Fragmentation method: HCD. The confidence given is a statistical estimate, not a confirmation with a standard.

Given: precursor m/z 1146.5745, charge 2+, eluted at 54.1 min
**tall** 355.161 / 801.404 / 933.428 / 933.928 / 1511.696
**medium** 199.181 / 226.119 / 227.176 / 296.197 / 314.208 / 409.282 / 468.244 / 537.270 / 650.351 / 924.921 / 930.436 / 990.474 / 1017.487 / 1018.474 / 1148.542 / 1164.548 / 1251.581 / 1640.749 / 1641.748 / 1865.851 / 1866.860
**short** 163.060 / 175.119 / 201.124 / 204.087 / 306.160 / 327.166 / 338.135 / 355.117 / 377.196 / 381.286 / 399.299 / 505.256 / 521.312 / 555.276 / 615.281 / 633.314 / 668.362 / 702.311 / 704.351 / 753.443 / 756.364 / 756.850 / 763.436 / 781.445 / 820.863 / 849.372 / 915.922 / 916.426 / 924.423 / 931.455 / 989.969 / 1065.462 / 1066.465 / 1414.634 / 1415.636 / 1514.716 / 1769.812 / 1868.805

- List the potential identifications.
  LLSLPQEPYSFSEPAQQAMR
Chance of being right: 99%

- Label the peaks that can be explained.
  175.119,y1
199.181,a2
201.124,int LS
226.119,int PQ
227.176,b2
296.197,b3-H2O
306.160,y2
314.208,b3
355.161,int PQE
377.196,y3
409.282,b4-H2O
468.244,int LPQE
505.256,y4
615.281,int PQEPY
633.314,y5
702.311,int PQEPYS
704.351,y6
763.436,b7-H2O
781.445,b7
801.404,y7
924.423,y16-H2O^2
924.921,y16-NH3^2
933.428,y16^2
933.928,y16^2 iso1
989.969,y17^2
1017.487,y9
1164.548,y10
1251.581,y11
1414.634,y12
1511.696,y13
1640.749,y14
1641.748,y14 iso1
1865.851,y16
1866.860,y16 iso1